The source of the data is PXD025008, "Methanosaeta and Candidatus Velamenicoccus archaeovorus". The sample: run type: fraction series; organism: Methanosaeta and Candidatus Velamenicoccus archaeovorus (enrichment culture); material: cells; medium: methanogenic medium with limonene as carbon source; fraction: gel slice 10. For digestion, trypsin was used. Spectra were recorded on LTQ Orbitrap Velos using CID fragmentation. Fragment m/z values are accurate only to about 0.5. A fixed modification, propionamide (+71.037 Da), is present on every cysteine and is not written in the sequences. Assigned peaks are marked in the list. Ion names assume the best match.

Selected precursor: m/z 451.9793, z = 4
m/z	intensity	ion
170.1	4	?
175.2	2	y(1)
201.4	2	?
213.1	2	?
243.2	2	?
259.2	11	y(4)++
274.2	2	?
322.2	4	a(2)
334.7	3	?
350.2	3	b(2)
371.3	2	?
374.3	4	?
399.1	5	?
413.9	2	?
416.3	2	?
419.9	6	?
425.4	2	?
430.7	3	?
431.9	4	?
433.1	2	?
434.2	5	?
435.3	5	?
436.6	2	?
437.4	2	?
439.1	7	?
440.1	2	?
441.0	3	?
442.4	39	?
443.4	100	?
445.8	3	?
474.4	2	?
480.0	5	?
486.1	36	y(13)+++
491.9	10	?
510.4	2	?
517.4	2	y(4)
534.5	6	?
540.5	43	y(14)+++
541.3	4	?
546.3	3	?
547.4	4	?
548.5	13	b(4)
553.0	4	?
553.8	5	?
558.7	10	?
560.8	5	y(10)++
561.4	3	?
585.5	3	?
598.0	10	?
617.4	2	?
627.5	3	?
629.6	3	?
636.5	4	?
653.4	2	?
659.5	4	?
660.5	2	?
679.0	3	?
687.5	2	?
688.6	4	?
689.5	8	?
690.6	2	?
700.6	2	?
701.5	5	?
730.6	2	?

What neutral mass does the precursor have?
Applying (m/z − 1.00728) × 4 yields 1803.888 Da.

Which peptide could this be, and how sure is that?
1) WYVVHTQTGSEDKVR [99%]

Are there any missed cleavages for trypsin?
1; cleavage was missed after K13.

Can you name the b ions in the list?
b2 and b4.

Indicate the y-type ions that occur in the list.
y1, y4, y10, y13 and y14.

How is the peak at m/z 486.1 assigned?
mz=486.1; ion=y(13)+++; description=the last 13 residues (VVHTQTGSEDKVR), charge 3+